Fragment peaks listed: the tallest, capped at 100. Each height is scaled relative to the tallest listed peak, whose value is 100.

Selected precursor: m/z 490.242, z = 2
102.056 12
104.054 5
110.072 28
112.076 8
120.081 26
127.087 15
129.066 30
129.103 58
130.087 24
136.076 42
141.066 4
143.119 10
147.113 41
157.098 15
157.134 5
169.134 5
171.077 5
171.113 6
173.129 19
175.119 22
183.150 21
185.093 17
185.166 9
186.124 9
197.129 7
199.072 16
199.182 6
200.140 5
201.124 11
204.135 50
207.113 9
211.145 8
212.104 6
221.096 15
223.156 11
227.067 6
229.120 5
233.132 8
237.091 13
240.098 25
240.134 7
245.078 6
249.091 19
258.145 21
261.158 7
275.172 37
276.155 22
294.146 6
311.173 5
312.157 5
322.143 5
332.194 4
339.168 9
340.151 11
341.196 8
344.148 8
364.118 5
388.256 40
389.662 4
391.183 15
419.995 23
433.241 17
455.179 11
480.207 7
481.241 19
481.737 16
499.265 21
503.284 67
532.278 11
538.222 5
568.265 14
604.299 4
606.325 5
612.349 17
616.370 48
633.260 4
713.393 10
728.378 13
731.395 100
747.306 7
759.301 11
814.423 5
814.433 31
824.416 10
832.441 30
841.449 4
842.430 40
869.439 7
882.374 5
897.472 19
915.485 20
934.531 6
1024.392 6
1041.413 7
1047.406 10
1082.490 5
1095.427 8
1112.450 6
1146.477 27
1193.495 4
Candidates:
1) M[Oxidation]TDLDLAGK, confident, 99%
Molecular formula: C40H70N10O16S | Calculated mass: 978.4692 Da | Share of listed intensity explained: 41% | From protein: Phosphoglycerate kinase (pgk, A0A6S5JWX2) | Neutral mass: 978.469 Da | Order not fixed by the main ion series: none
Marked peaks: {"104.054": "imm M", "129.103": "y1-H2O", "130.087": "y1-NH3", "147.113": "y1", "185.093": "b2-CH4SO", "186.124": "y2-H2O", "204.135": "y2", "221.096": "a2", "249.091": "b2", "258.145": "y3-NH3", "275.172": "y3", "344.148": "DLD internal", "364.118": "b3", "388.256": "y4", "481.241": "precursor-H2O++", "503.284": "y5", "616.370": "y6", "731.395": "y7", "814.433": "y8-H2O", "832.441": "y8"}

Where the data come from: The sample material stems from Enterobacter cloacae. Experimental condition: strain: ATCC 23355; material: cell lysate; extract: streptavidin enrichment of click-labelled proteins. The proteins had been digested by trypsin. Instrument used: Q Exactive Plus. Fragment peaks have been charge-reduced to 1+ wherever their charge could be determined.